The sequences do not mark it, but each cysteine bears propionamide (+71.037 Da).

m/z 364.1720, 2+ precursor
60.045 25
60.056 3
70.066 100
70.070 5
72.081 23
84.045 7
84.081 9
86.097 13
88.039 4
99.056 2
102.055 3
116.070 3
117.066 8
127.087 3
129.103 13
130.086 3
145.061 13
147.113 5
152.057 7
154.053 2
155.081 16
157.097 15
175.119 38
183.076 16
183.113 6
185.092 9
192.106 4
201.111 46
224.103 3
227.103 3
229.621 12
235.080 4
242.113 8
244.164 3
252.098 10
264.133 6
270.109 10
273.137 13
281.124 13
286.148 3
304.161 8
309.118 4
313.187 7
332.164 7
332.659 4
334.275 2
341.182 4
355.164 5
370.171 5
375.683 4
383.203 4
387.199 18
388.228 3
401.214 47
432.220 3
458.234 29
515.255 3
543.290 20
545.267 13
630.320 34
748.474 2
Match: [-17.0265]-QASGPER
Assignment confidence: 0.95
Other contenders: -
Mods: cyclisation to pyroglutamate on the N-terminus | Monoisotopic mass: 726.3297 Da | Intensity explained: 56% | Bonds covered: 5 of 6 | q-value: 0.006
Fragment annotation:
| m/z | ion |
|---|---|
| 60.045 | immonium S |
| 70.066 | immonium P |
| 84.045 | a(1) |
| 102.055 | immonium E |
| 117.066 | int SG-CO |
| 145.061 | int SG |
| 155.081 | a(2) |
| 175.119 | y(1) |
| 183.076 | b(2) |
| 227.103 | int PE |
| 229.621 | y(4) 2+ |
| 242.113 | a(3) |
| 252.098 | b(3)-H2O |
| 264.133 | y(5)-H2O 2+ |
| 270.109 | b(3) |
| 273.137 | y(5) 2+ |
| 286.148 | y(2)-H2O |
| 304.161 | y(2) |
| 309.118 | b(4)-H2O |
| 355.164 | precursor-H2O 2+ |
| 383.203 | y(3)-H2O |
| 401.214 | y(3) |
| 458.234 | y(4) |
| 545.267 | y(5) |

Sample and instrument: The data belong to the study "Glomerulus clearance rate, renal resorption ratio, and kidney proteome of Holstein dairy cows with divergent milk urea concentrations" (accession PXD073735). The sample material stems from Bos taurus. Proteins were subjected to digestion with trypsin. MS used: Q Exactive HF.